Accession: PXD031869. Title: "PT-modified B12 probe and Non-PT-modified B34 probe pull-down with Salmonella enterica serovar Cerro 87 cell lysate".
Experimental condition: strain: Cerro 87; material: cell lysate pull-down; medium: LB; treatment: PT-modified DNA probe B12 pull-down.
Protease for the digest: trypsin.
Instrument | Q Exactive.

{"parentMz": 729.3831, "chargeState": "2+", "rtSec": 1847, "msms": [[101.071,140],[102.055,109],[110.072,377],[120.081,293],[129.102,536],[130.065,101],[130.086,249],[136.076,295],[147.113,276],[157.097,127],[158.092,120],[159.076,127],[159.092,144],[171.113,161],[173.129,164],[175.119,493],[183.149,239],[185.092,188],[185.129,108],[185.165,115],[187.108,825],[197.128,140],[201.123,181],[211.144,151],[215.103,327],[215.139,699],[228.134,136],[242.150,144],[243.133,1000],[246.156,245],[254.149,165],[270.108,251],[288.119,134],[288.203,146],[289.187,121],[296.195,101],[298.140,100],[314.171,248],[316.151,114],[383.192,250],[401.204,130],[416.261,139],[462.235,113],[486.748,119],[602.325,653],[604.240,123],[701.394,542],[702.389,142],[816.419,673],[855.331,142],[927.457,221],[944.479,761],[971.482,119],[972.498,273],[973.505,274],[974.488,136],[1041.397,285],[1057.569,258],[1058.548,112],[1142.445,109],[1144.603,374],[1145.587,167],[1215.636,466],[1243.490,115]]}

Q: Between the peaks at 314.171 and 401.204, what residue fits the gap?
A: The gap amounts to 87.033; the matching residue is serine (S) at residue mass 87.032.

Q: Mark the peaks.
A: 175.119 y1 +R, 288.203 y2 +I, 416.261 y3 +Q, 602.325 y5 +GE, 701.394 y6 +V, 816.419 y7 +D, 944.479 y8 +Q, 1057.569 y9 +L, 1144.603 y10 +S, 1215.636 y11 +A, 243.133 b2 +IE, 314.171 b3 +A, 401.204 b4 +S, 158.092 y1-NH3, 927.457 y8-NH3, 383.192 b4-H2O, 215.139 a2, 129.102 internal VG-CO, 157.097 internal VG, 159.076 internal AS, 173.129 internal SL-CO, 187.108 internal DV-CO, 201.123 internal SL, 215.103 internal DV, 242.150 internal LQ, 270.108 internal EAS-H2O, 288.119 internal EAS, 101.071 imm Q, 102.055 imm E

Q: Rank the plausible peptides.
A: {"IEASLQDVGEQIR": "99%"}

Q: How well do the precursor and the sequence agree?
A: Calculated m/z 729.3834 implies an error of -0.4 ppm.